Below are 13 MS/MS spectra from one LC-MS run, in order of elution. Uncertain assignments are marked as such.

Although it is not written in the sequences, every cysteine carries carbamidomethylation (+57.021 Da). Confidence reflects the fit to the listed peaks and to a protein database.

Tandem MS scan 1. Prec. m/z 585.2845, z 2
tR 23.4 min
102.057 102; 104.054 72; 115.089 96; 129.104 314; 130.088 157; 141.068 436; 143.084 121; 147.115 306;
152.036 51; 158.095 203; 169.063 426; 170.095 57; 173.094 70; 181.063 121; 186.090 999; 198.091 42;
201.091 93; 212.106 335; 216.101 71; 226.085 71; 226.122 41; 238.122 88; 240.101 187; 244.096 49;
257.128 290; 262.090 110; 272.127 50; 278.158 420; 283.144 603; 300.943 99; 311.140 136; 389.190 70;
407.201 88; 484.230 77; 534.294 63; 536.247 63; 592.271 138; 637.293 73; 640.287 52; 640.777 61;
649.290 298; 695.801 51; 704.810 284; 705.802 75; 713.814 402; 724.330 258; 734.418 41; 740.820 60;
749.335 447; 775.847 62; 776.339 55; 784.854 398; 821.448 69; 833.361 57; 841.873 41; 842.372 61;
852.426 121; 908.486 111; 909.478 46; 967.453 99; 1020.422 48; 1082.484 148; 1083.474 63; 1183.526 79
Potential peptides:
1. NM[+15.9949]SSTVSNSVK, 90%
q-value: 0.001
Fragment annotation: 104.05: Imm-M, 129.10: y1-18, 130.09: y1-17, 147.12: y1, 198.09: b2-64, 262.09: b2, 534.29: y5, 734.42: y7, 821.45: y8, 908.49: y9

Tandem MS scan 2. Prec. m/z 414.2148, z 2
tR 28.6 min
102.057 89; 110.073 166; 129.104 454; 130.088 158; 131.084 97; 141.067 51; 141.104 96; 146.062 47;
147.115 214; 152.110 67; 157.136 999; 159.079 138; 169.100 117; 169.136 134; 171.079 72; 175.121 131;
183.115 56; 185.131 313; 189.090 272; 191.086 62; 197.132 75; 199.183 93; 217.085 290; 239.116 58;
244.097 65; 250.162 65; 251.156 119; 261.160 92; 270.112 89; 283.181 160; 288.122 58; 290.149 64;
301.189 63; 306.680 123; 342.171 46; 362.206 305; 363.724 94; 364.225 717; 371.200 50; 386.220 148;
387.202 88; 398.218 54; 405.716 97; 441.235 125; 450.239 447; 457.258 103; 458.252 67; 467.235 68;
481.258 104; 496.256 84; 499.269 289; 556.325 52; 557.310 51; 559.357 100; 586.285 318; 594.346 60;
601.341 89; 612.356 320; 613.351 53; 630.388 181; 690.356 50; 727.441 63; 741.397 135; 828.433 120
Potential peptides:
1. M[+15.9949]AIGYTR, 90%
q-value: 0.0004
Fragment annotation: 175.12: y1, 191.09: a2, 496.26: y4

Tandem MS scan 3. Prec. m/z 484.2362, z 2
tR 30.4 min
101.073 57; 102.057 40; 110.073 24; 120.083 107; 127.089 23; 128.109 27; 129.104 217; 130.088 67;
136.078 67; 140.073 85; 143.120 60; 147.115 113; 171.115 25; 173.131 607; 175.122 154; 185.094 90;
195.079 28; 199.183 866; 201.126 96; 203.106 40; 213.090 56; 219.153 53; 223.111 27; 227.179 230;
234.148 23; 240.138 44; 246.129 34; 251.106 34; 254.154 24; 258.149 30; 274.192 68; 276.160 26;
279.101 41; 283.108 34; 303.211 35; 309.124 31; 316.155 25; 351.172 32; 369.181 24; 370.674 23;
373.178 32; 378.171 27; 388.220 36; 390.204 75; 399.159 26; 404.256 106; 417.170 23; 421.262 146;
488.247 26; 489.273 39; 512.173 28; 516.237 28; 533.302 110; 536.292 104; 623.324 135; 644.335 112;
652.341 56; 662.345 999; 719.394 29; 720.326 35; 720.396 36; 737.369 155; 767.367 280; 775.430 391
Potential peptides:
1. ETNSDFVR, 99%
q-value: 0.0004
Fragment annotation: 102.06: a1, 120.08: Imm-F, 175.12: y1, 203.11: a2, 213.09: b2-18, 274.19: y2, 421.26: y3, 536.29: y4, 623.32: y5, 737.37: y6
Probable co-eluting peptide: TVDYVNEK/2 at m/z 484.25, with 147.12: y1, 201.13: b2, 276.16: y2, 316.16: b3, 390.20: y3, 489.27: y4, 652.34: y5, 767.37: y6

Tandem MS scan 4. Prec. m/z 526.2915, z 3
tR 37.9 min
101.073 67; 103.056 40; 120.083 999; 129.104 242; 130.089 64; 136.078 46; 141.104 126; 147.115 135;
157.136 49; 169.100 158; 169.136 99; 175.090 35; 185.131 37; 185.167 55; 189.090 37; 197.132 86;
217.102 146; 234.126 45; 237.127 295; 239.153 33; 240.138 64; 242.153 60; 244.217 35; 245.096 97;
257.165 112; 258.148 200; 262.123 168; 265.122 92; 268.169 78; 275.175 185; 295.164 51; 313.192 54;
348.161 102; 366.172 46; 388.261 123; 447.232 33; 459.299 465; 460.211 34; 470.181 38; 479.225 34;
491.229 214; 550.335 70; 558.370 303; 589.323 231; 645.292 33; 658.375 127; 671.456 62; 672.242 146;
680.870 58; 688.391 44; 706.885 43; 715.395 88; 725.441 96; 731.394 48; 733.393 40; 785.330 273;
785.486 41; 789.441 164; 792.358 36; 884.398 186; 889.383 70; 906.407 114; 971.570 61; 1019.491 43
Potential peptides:
1. FNSEKDANLVAIQK, 99%
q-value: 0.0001
Fragment annotation: 101.07: Imm-Q, 120.08: Imm-F, 129.10: y1-18, 130.09: y1-17, 147.12: y1, 157.14: AI-28 internal, 185.13: AI internal, 234.13: a2, 242.15: IQ internal, 245.10: b2-17, 257.17: y2-18, 258.15: y2-17, 262.12: b2, 275.18: y2, 313.19: AIQ internal, 388.26: y3, 459.30: y4, 460.21: SEKD internal, 550.34: y10^2, 558.37: y5, 658.38: y12^2, 671.46: y6, 706.89: y13-17^2, 715.40: y13^2, 792.36: b7, 889.38: b8-17, 906.41: b8, 971.57: y9, 1019.49: b9
Probable co-eluting peptide: TYTVPM[+15.9949]VAR/2 at m/z 527.28, with 265.12: b2, 366.17: b3, 589.32: y5, 688.39: y6, 789.44: y7

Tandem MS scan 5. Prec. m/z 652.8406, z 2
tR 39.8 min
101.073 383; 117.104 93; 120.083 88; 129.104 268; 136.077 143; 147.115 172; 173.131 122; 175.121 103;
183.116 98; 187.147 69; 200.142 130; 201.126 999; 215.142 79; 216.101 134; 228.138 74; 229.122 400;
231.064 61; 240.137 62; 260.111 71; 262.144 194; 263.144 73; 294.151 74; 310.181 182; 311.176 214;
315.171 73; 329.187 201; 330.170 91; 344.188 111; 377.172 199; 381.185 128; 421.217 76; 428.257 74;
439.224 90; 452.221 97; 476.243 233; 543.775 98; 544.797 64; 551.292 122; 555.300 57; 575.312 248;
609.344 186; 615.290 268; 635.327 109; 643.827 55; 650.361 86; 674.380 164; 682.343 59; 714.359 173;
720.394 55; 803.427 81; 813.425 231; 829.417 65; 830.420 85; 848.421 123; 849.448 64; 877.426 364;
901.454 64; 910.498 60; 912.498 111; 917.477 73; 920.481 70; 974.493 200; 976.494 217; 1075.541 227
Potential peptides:
1. LSQVYVYASM[+15.9949]K, 99%
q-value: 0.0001
Fragment annotation: 101.07: Imm-Q, 129.10: y1-18, 136.08: Imm-Y, 147.12: y1, 173.13: a2, 183.12: b2-18, 201.13: b2, 294.15: y2, 311.18: b3-18, 315.17: SQV internal, 329.19: b3, 381.19: y3, 421.22: VYAS internal, 428.26: b4, 452.22: y4, 543.78: y9-18^2, 551.29: y5-64, 615.29: y5, 650.36: y6-64, 714.36: y6, 813.43: y7-64, 877.43: y7, 912.50: y8-64, 976.49: y8
Probable co-eluting peptide: DLTGNEVVVDDK/2 at m/z 652.33, with 229.12: b2, 262.14: y2, 330.17: b3, 377.17: y3, 476.24: y4, 575.31: y5, 674.38: y6, 803.43: y7, 974.49: y9, 1075.54: y10

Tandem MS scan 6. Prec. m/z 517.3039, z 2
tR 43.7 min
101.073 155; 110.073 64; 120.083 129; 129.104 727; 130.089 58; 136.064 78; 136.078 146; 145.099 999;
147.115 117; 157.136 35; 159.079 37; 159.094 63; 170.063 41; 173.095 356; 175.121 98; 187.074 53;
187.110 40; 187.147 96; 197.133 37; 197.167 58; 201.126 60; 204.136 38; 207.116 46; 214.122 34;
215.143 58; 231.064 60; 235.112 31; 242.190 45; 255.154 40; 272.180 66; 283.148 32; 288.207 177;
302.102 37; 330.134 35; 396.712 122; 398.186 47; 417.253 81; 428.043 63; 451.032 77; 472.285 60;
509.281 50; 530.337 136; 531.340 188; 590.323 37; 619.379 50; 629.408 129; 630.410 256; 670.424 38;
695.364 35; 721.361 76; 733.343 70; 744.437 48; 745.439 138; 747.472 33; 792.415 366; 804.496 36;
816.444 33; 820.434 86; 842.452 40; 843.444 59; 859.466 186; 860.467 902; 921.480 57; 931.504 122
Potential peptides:
1. KIPWNFTK, 90%
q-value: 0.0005
Fragment annotation: 120.08: Imm-F, 129.10: y1-18, 130.09: y1-17, 147.12: y1, 159.09: Imm-W, 242.19: b2, 396.71: y6^2, 509.28: y4, 695.36: y5, 792.42: y6
Probable co-eluting peptide: TANDVLEIR/2 at m/z 515.79, with 173.10: b2, 175.12: y1, 288.21: y2, 417.25: y3, 530.34: y4, 629.41: y5, 744.44: y6

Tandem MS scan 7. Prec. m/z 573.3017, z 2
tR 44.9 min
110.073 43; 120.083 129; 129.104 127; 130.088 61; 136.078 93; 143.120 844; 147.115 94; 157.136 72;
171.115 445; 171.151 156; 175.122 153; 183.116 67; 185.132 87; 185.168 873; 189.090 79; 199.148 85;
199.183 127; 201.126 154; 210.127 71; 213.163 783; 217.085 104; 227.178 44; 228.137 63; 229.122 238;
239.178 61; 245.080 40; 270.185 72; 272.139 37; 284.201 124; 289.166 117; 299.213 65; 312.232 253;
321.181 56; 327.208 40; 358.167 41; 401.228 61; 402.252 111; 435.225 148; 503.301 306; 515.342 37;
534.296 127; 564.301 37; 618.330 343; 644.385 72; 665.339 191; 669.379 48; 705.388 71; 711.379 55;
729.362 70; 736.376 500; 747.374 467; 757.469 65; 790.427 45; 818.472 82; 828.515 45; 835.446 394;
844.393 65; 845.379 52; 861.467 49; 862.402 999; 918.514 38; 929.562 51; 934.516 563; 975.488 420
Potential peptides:
1. GLLDEDTLNR, 99%
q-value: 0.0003
Fragment annotation: 143.12: a2, 171.12: b2, 175.12: y1, 272.14: y2-17, 284.20: b3, 289.17: y2, 358.17: LDE internal, 402.25: y3, 503.30: y4, 564.30: parent-18^2, 618.33: y5, 729.36: y6-18, 747.37: y6, 844.39: y7-18, 845.38: y7-17, 862.40: y7, 975.49: y8
Probable co-eluting peptide: VIVVAMVNSSK/2 at m/z 573.84, with 147.12: y1, 213.16: b2, 312.23: b3, 321.18: y3, 435.23: y4, 534.30: y5, 665.34: y6, 736.38: y7, 835.45: y8, 934.52: y9

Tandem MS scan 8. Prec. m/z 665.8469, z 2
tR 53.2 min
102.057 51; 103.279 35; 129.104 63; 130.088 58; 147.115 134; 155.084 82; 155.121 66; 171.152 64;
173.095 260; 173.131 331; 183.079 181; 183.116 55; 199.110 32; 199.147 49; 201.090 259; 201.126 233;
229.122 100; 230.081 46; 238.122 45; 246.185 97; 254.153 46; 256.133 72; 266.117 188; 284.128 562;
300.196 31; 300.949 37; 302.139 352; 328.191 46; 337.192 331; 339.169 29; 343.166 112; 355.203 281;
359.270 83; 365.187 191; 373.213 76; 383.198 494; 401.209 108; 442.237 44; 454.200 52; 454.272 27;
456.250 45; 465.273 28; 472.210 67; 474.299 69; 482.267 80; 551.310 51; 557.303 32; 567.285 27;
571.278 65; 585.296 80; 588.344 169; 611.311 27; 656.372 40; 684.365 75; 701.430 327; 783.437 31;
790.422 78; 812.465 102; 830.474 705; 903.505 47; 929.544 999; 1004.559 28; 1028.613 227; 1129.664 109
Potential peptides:
1. DNPTLSAWDAIK, 90%
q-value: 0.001
Fragment annotation: 129.10: y1-18, 130.09: y1-17, 147.12: y1, 230.08: b2, 551.31: y10^2, 790.42: y7, 903.51: y8, 1004.56: y9
Probable co-eluting peptide: EATVVELNDLVK/2 at m/z 665.38, with 201.09: b2, 246.19: y2, 302.14: b3, 359.27: y3, 401.21: b4, 474.30: y4, 588.34: y5, 701.43: y6, 830.47: y7, 929.54: y8, 1028.61: y9, 1129.66: y10

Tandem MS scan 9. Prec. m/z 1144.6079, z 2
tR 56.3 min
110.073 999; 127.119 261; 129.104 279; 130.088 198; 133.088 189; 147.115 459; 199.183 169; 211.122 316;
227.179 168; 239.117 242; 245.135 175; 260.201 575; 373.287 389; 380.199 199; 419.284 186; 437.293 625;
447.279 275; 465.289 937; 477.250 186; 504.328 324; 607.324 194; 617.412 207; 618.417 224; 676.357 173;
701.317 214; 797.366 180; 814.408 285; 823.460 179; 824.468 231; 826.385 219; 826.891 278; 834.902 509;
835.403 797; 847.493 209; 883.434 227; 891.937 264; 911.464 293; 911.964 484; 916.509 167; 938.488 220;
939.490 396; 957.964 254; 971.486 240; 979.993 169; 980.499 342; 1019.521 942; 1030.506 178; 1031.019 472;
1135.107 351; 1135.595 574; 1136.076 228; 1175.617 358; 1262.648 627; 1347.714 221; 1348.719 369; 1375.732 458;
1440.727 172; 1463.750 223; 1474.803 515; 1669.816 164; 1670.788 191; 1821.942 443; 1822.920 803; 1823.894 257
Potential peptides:
1. VLNDSDGIVISGVPSEVTMEVK, 90%
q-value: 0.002
Fragment annotation: 129.10: y1-18, 130.09: y1-17, 147.12: y1, 607.32: y5, 701.32: b7, 814.41: b8, 1019.52: y9, 1135.60: parent-18^2, 1175.62: y11, 1262.65: y12, 1348.72: b14-18, 1375.73: y13, 1474.80: y14

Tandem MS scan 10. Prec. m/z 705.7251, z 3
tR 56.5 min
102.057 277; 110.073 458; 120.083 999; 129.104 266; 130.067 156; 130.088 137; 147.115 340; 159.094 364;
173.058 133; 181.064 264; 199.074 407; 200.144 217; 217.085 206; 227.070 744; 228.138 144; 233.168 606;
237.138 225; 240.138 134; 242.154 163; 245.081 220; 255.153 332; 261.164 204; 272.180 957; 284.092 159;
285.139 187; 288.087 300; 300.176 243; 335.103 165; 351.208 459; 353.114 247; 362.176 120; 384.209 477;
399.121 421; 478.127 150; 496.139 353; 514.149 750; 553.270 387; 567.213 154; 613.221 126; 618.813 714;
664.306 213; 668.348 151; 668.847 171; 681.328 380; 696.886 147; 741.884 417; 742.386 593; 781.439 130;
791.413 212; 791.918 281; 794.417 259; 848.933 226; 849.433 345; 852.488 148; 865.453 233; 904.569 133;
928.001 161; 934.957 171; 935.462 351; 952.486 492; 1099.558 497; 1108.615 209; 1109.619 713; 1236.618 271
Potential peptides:
1. FLNIEKPFM[+15.9949]YELVGTVAK, 60%
Fragment annotation: 120.08: Imm-F, 130.09: y1-17, 147.12: y1, 233.17: a2, 261.16: b2, 849.43: b14^2, 928.00: y16^2

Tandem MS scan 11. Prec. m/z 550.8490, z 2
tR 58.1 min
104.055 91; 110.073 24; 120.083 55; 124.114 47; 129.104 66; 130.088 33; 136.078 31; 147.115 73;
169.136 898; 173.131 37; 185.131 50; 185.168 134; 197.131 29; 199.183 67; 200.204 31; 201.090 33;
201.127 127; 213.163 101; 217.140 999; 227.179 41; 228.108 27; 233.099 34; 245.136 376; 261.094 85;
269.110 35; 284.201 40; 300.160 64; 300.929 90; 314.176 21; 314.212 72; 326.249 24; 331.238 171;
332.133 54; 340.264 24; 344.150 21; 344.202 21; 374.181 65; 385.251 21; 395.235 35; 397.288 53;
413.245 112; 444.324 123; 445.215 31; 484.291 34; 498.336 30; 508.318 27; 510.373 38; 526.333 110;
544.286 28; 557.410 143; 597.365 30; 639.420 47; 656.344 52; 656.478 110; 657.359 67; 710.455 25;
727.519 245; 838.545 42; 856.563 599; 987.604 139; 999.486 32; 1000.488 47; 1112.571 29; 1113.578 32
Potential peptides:
1. LMEAVLILAK, 99%
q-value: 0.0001
Fragment annotation: 104.06: Imm-M, 129.10: y1-18, 130.09: y1-17, 147.12: y1, 185.13: LA internal, 185.17: VL-28 internal, 199.18: LI-28 internal, 201.09: EA internal, 201.13: y2-17, 213.16: VL internal, 217.14: a2, 227.18: LI internal, 233.10: ME-28 internal, 245.14: b2, 261.09: ME internal, 284.20: AVL internal, 300.16: EAV internal, 314.21: y3-17, 326.25: VLI internal, 331.24: y3, 332.13: MEA internal, 340.26: LIL internal, 374.18: b3, 397.29: AVLI internal, 413.25: EAVL internal, 444.32: y4, 445.22: b4, 544.29: b5, 557.41: y5, 656.48: y6, 727.52: y7, 838.55: y8-18, 856.56: y8, 987.60: y9

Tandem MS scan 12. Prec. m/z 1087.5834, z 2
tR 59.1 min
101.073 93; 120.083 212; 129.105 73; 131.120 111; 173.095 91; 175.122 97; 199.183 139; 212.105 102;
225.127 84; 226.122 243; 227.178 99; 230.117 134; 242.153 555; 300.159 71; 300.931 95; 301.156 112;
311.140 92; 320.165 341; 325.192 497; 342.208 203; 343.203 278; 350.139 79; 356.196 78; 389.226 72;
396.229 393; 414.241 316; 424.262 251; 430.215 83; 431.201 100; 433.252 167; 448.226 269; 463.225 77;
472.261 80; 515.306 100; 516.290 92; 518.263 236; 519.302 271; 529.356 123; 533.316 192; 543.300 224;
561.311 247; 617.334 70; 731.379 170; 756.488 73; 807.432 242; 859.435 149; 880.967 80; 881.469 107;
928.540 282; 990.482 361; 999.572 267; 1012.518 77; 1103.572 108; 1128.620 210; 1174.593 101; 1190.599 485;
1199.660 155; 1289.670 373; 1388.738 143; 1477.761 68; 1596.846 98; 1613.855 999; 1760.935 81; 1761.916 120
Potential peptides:
1. IQTAFPQVVSIMQNVNQEK, 99%
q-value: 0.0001
Fragment annotation: 101.07: Imm-Q, 120.08: Imm-F, 129.11: y1-18, 173.10: TA internal, 212.11: QT-18 internal, 225.13: b2-17, 226.12: PQ internal, 230.12: QT internal, 242.15: b2, 301.16: QTA internal, 320.17: TAF internal, 325.19: b3-18, 343.20: b3, 396.23: b4-18, 414.24: b4, 424.26: PQVV internal, 448.23: QTAF internal, 472.26: FPQV internal, 518.26: y4, 533.32: a5, 543.30: b5-18, 561.31: b5, 617.33: y5, 731.38: y6, 807.43: y14^2, 859.44: y7, 880.97: y15^2, 881.47: y15^2 13C, 990.48: y8, 1103.57: y9, 1190.60: y10, 1289.67: y11, 1388.74: y12, 1613.86: y14, 1760.94: y15

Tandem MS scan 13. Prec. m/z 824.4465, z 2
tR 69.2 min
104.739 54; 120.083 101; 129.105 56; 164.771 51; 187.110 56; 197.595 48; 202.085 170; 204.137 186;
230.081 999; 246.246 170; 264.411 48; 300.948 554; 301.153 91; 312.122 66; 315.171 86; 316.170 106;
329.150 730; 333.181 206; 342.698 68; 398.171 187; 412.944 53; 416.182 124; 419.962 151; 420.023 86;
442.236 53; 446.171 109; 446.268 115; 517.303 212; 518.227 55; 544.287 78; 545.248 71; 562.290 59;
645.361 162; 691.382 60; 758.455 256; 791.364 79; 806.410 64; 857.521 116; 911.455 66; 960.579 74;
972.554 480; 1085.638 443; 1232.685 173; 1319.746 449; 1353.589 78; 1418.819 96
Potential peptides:
1. NDVSFLDVIQAIEGK, 99%
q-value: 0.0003
Fragment annotation: 120.08: Imm-F, 129.11: y1-18, 187.11: y2-17, 202.09: a2, 204.14: y2, 230.08: b2, 301.15: a3, 312.12: b3-17, 315.17: y3-18, 329.15: b3, 333.18: y3, 398.17: b4-18, 416.18: b4, 442.24: QAIE internal, 446.27: y4, 517.30: y5, 545.25: b5-18, 645.36: y6, 758.46: y7, 791.36: b7, 857.52: y8, 972.55: y9, 1085.64: y10, 1232.69: y11, 1319.75: y12, 1418.82: y13

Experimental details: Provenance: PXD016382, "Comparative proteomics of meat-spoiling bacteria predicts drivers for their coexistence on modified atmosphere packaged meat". Recorded for this sample: material: bacterial cells; medium: meat simulation medium; time: exponential growth phase. The sample was digested using trypsin. Measured on Q Exactive HF-X (HCD).